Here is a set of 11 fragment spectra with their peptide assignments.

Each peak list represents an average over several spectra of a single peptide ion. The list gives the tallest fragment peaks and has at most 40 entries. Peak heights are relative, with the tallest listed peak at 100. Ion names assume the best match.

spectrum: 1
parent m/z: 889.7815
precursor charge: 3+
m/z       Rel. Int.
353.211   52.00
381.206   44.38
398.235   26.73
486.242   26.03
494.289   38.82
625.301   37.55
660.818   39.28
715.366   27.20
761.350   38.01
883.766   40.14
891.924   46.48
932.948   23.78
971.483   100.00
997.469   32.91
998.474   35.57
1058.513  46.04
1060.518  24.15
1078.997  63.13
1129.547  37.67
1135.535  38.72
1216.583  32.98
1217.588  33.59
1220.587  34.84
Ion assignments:
| m/z | ion |
|---|---|
| 761.350 | y6 |
| 971.483 | y8 +PL |
| 486.242 | y8(2+) |
| 1058.513 | y9 +S |
| 1129.547 | y10 +A |
| 1216.583 | y11 +S |
| 932.948 | y17(2+) |
| 997.469 | y18(2+) +E |
| 1078.997 | y19(2+) +Y |
| 1135.535 | y20(2+) +L |
| 1220.587 | y22(2+) +GI |
| 398.235 | b4 |
| 381.206 | b4-NH3 |
| 494.289 | b5-NH3 |
| 883.766 | prec-H2O(3+) |
| 1217.588 | y11+i |
Potential peptides:
1. QVGILYEEAYTALSASPLSQHFDK, probability 0.90
PTMs: none
Chemical formula: C121H183N29O39
Intensity explained: 71%
Order taken from the database: Q1-V2, G3-I4, E8-L13, P17-L18, S19-K24

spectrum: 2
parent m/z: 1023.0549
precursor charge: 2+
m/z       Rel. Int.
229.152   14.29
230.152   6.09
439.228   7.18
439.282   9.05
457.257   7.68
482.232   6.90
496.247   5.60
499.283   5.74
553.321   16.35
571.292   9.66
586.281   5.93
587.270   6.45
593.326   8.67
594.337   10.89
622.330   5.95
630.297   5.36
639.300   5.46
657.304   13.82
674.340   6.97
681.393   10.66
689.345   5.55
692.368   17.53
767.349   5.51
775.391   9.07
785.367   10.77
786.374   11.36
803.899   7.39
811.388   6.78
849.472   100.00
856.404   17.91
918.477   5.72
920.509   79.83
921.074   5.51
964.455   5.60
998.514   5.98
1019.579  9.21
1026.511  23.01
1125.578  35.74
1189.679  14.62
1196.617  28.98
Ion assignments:
| m/z | ion |
|---|---|
| 229.152 | y2 +PL |
| 439.282 | y4 +PL |
| 553.321 | y6 +GG |
| 681.393 | y7 +Q |
| 849.472 | y9 +PA |
| 920.509 | y10 +A |
| 1019.579 | y11 +V |
| 1189.679 | y13 +GL |
| 586.281 | b7 |
| 657.304 | b8 +A |
| 785.367 | b9 +Q |
| 856.404 | b10 +A |
| 1026.511 | b12 +GL |
| 1125.578 | b13 +V |
| 1196.617 | b14 +A |
| 439.228 | b6-H2O |
| 639.300 | b8-H2O |
| 767.349 | b9-H2O |
| 998.514 | a12 |
Potential peptides:
1. SAGAAVEAQAGLVAPAQGGPLPL, probability 0.99
PTMs: none
Chemical formula: C90H149N25O29
Intensity explained: 72%
Order taken from the database: S1-E7, G11-L12, P15-A16, P20-L21, P22-L23

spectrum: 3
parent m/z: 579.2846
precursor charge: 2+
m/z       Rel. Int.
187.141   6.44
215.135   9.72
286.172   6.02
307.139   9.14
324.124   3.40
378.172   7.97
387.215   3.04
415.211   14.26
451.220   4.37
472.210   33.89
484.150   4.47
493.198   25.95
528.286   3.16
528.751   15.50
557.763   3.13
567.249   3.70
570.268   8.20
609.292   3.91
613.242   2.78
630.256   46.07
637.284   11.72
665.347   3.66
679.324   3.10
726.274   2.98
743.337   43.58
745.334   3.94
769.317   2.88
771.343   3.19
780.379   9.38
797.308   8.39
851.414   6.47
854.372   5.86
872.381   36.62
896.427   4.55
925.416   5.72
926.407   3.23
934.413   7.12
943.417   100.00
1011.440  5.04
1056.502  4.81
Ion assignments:
| m/z | ion |
|---|---|
| 307.139 | y2 +C(cam)K |
| 378.172 | y3 +A |
| 493.198 | y4 +D |
| 630.256 | y5 +H |
| 743.337 | y6 +L |
| 872.381 | y7 +E |
| 943.417 | y8 +A |
| 472.210 | y8(2+) |
| 1056.502 | y9 +L |
| 528.751 | y9(2+) |
| 215.135 | b2 +TL |
| 286.172 | b3 +A |
| 415.211 | b4 +E |
| 528.286 | b5 +L |
| 665.347 | b6 +H |
| 780.379 | b7 +D |
| 851.414 | b8 +A |
| 1011.440 | b9 +C(cam) |
| 854.372 | y7-H2O |
| 925.416 | y8-H2O |
| 187.141 | a2 |
| 387.215 | a4 |
| 570.268 | prec-H2O(2+) |
| 324.124 | int(HDA) |
| 451.220 | int(AELH) |
| 484.150 | int(HDAC(cam)) |
| 926.407 | y8-H2O+i |
Potential peptides:
1. TLAELHDAC(cam)K, probability 0.99
PTMs: carbamidomethylation on C9
Chemical formula: C48H80N14O17S
Intensity explained: 87%
Order taken from the database: none

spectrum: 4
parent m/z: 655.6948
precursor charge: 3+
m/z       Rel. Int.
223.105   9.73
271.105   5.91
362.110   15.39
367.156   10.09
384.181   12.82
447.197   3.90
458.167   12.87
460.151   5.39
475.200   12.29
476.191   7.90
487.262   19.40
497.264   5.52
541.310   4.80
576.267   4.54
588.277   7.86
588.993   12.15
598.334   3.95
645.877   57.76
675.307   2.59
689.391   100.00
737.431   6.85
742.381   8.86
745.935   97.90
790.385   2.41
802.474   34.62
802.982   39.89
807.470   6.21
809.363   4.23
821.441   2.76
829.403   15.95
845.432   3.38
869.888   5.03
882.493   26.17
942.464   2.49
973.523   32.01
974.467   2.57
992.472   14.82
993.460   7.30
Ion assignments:
| m/z | ion |
|---|---|
| 645.877 | y12(2+) |
| 689.391 | y13(2+) +S |
| 745.935 | y14(2+) +L |
| 802.474 | y15(2+) +I |
| 882.493 | y16(2+) +C(cam) |
| 362.110 | b3 +SNC(cam) |
| 475.200 | b4 +I |
| 588.277 | b5 +L |
| 675.307 | b6 +S |
| 942.464 | b9 +PLG |
| 737.431 | y14-NH3(2+) |
| 458.167 | b4-NH3 |
| 447.197 | a4 |
| 802.982 | y15(2+)+i |
Potential peptides:
1. SNC(cam)ILSPLGLPLRPGSQR, probability 0.90
PTMs: carbamidomethylation on C3
Chemical formula: C84H145N27O25S
Intensity explained: 67%
Order taken from the database: S1-N2, P7-G9, L10-R18

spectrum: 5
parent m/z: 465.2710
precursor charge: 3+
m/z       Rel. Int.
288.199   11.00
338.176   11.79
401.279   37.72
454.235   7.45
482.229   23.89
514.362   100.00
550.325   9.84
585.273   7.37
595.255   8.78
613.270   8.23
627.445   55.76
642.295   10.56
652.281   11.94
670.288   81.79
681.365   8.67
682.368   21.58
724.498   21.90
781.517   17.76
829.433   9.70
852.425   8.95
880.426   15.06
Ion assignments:
| m/z | ion |
|---|---|
| 288.199 | y2 +IR |
| 401.279 | y3 +I |
| 514.362 | y4 +I |
| 627.445 | y5 +I |
| 724.498 | y6 +P |
| 781.517 | y7 +G |
| 338.176 | b3 +SHI |
| 482.229 | b5 +GS |
| 613.270 | b6 +M |
| 670.288 | b7 +G |
| 880.426 | b9 +PI |
| 595.255 | b6-H2O |
| 652.281 | b7-H2O |
| 454.235 | a5 |
| 585.273 | a6 |
| 642.295 | a7 |
| 852.425 | a9 |
Potential peptides:
1. SHIGSMGPIIIIR, probability 0.99
PTMs: none
Chemical formula: C62H108N18O16S
Intensity explained: 90%
Order taken from the database: S1-I3, G4-S5, I12-R13

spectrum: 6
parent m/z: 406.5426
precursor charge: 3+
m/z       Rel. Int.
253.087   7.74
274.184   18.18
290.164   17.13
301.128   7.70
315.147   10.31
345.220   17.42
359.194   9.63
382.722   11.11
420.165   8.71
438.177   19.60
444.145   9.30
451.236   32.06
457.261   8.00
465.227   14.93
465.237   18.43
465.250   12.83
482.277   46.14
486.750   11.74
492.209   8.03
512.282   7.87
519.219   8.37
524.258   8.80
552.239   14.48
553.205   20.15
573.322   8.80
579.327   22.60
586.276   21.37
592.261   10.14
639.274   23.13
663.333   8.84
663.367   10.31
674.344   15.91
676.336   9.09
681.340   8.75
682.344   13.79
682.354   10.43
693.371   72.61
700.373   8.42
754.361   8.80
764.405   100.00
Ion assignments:
| m/z | ion |
|---|---|
| 274.184 | y2 +VR |
| 345.220 | y3 +A |
| 482.277 | y4 +H |
| 579.327 | y5 +P |
| 290.164 | y5(2+) |
| 693.371 | y7 +GG |
| 764.405 | y8 +A |
| 451.236 | y9(2+) +H |
| 486.750 | y10(2+) +A |
| 639.274 | b8 |
| 465.250 | y4-NH3 |
| 676.336 | y7-NH3 |
Potential peptides:
1. SSAAHAGGPHAVR, probability 0.99
PTMs: none
Chemical formula: C50H80N20O16
Intensity explained: 55%
Order taken from the database: S1-A3, V12-R13

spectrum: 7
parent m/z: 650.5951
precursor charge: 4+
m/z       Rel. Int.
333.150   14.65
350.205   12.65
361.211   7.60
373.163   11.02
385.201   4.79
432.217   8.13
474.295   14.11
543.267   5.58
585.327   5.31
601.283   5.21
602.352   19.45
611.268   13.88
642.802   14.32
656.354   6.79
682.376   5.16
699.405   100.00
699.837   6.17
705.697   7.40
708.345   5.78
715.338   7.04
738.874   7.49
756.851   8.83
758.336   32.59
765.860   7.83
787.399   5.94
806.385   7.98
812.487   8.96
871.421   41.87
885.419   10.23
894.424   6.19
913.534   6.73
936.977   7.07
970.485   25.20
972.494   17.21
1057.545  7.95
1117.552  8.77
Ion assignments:
| m/z | ion |
|---|---|
| 361.211 | y3 +VSR |
| 474.295 | y4 +I |
| 602.352 | y5 +Q |
| 699.405 | y6 +P |
| 350.205 | y6(2+) |
| 812.487 | y7 +L |
| 913.534 | y8 +T |
| 787.399 | y15(2+) |
| 936.977 | y18(2+) +DAI |
| 972.494 | y19(2+) +A |
| 1057.545 | y21(2+) +GI |
| 373.163 | b4 |
| 543.267 | b6 +LG |
| 656.354 | b7 +I |
| 894.424 | b19(2+) |
| 585.327 | y5-NH3 |
| 682.376 | y6-NH3 |
| 885.419 | b19-H2O(2+) |
| 385.201 | int(VDLG) |
Potential peptides:
1. SAVDLGIADAIHSHGGNATLPQIVSR, probability 0.90
PTMs: none
Chemical formula: C111H183N35O37
Intensity explained: 54%
Order taken from the database: S1-D4, D9-I11, H12-A18, V24-R26

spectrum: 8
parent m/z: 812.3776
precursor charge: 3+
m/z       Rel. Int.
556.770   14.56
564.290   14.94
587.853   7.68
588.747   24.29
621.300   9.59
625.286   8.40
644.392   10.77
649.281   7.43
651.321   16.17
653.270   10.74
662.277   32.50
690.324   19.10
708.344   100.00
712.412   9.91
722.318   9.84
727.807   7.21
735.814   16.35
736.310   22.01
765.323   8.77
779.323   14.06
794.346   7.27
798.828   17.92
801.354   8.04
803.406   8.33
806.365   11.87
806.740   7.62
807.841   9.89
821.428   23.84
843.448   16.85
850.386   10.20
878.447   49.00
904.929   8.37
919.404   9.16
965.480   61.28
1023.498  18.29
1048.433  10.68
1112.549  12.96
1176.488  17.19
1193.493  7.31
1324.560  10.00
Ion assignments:
| m/z | ion |
|---|---|
| 564.290 | y6 |
| 651.321 | y7 +S |
| 708.344 | y8 +G |
| 821.428 | y9 +I |
| 878.447 | y10 +G |
| 965.480 | y11 +S |
| 1112.549 | y12 +F |
| 556.770 | y12(2+) |
| 625.286 | b6 |
| 1048.433 | b9 +YME |
| 1176.488 | b10 +Q |
| 588.747 | b10(2+) |
| 662.277 | b11(2+) +F |
| 735.814 | b12(2+) +F |
| 779.323 | b13(2+) +S |
| 807.841 | b14(2+) +G |
| 690.324 | y8-H2O |
| 803.406 | y9-H2O |
| 621.300 | y13-H2O(2+) |
| 653.270 | b11-H2O(2+) |
| 798.828 | b14-H2O(2+) |
| 806.365 | prec-H2O(3+) |
| 736.310 | b12(2+)+i |
Potential peptides:
1. STALDHYMEQFFSGIGSSAASTK, probability 0.99
PTMs: none
Chemical formula: C106H159N27O37S
Intensity explained: 76%
Order taken from the database: S1-H6, Y7-E9, S18-K23

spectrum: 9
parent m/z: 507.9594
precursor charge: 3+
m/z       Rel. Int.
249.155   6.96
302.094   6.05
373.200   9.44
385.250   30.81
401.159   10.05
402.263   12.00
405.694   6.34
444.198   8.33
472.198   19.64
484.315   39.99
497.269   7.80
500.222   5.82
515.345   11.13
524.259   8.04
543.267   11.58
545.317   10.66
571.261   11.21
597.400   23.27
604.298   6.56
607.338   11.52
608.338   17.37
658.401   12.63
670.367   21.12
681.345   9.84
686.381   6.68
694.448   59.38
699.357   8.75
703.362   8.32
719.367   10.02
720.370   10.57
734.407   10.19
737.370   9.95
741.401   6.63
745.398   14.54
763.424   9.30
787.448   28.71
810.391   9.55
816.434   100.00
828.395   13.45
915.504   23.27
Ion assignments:
| m/z | ion |
|---|---|
| 385.250 | y3 +PIR |
| 484.315 | y4 +V |
| 597.400 | y5 +I |
| 694.448 | y6 +P |
| 699.357 | b7 |
| 828.395 | b8 +E |
| 497.269 | b5-H2O |
| 681.345 | b7-H2O |
| 810.391 | b8-H2O |
| 405.694 | b8-H2O(2+) |
| 524.259 | int(PSEPI) |
Potential peptides:
1. TKPSTPSEPIVPIR, probability 0.90
PTMs: none
Chemical formula: C68H116N18O21
Intensity explained: 34%
Order taken from the database: T1-S7, P12-R14

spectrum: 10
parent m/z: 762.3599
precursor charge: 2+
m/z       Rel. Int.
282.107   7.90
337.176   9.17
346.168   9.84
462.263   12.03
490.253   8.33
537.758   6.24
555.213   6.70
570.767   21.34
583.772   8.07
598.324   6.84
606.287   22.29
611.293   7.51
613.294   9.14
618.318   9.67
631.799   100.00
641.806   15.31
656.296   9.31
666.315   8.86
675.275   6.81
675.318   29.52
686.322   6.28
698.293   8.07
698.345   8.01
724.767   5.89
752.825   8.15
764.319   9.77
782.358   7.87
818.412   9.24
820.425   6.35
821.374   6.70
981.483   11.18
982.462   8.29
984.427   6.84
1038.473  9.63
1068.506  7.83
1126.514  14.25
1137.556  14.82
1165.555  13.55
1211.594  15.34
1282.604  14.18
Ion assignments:
| m/z | ion |
|---|---|
| 598.324 | y6 |
| 818.412 | y8 +GY |
| 981.483 | y9 +Y |
| 1068.506 | y10 +S |
| 1165.555 | y11 +P |
| 631.799 | y12(2+) +P |
| 675.318 | y13(2+) +S |
| 666.315 | y13-H2O(2+) |
Potential peptides:
1. SSSPPSYGYSAPAPR, probability 0.99
PTMs: none
Chemical formula: C67H98N18O23
Intensity explained: 37%
Order taken from the database: G8-Y9, S10-R15

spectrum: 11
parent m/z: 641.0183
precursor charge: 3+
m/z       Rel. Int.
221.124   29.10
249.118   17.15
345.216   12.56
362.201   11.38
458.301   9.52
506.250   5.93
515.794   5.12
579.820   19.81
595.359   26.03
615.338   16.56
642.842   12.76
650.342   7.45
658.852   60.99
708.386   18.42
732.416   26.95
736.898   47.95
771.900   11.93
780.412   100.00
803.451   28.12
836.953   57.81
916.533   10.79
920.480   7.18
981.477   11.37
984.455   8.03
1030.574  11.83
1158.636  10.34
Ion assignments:
| m/z | ion |
|---|---|
| 345.216 | y3 +AVR |
| 458.301 | y4 +L |
| 595.359 | y5 +H |
| 732.416 | y6 +H |
| 803.451 | y7 +A |
| 916.533 | y8 +L |
| 1030.574 | y9 +N |
| 515.794 | y9(2+) |
| 1158.636 | y11 +GA |
| 579.820 | y11(2+) |
| 615.338 | y12(2+) +A |
| 658.852 | y13(2+) +S |
| 708.386 | y14(2+) +V |
| 736.898 | y15(2+) +G |
| 780.412 | y16(2+) +S |
| 836.953 | y17(2+) +L |
| 249.118 | b2 +TF |
| 362.201 | b3 +L |
| 506.250 | b5 +SG |
| 650.342 | y13-NH3(2+) |
| 771.900 | y16-NH3(2+) |
| 221.124 | a2 |
Potential peptides:
1. TFLSGVSAGANLAHHLAVR, probability 0.99
PTMs: none
Chemical formula: C85H137N27O24
Intensity explained: 93%
Order taken from the database: T1-F2, G9-A10, A17-R19

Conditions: Sampled organism(s): Zea mays. Spectra were acquired by CID fragmentation.